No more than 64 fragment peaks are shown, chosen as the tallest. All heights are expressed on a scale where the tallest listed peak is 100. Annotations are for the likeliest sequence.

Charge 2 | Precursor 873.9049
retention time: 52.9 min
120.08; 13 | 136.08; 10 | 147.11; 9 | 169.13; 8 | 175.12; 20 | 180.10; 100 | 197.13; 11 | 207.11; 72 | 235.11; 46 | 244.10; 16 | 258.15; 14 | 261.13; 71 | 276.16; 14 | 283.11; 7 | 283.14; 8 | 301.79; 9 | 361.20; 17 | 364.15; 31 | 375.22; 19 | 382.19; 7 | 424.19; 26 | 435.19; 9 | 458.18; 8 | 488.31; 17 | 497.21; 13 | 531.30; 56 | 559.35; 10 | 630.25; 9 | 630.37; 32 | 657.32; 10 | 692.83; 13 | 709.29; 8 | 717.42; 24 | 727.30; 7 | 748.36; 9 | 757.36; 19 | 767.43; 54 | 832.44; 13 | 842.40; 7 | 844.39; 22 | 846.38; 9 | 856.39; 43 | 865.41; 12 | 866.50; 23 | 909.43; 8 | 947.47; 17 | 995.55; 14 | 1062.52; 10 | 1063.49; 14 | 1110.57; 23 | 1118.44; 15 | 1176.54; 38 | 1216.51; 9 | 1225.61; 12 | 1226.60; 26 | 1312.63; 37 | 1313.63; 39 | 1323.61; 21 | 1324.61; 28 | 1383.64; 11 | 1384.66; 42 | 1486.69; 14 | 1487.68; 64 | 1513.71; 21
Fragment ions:
175.12: y1
361.20: y2
531.30: y4
630.37: y5
767.43: y6
866.50: y7
995.55: y8
1110.57: y9
1225.61: y10
1312.63: y11
235.11: b2
364.15: b3
435.19: b4
1216.51: b11
207.11: a2
120.08: immonium F
1313.63: y11 13C
Candidates, best first:
  SFEASDDEVHVGLWR	0.99
Formula: C77H111N21O26
Calculated mass: 1745.8009 Da
Cleavages seen: 12 of 14
Protein match: GB1/RHD3-type G domain-containing protein (SEY1, A0A8S8ZF01)
Protein positions: 573-587
Taxon: Sordaria macrospora
Order not shown by the fragments: S1-F2, G12-L13

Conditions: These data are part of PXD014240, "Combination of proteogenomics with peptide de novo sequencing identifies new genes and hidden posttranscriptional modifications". The biological material was derived from Sordaria macrospora. The sample: strain: R19027 (wild type); genotype: wild type; genome: PRJNA391581; material: mycelium; time: 7 days; medium: BMM liquid medium; method: trypsin digestion, pH 8. Proteolysis was carried out with trypsin.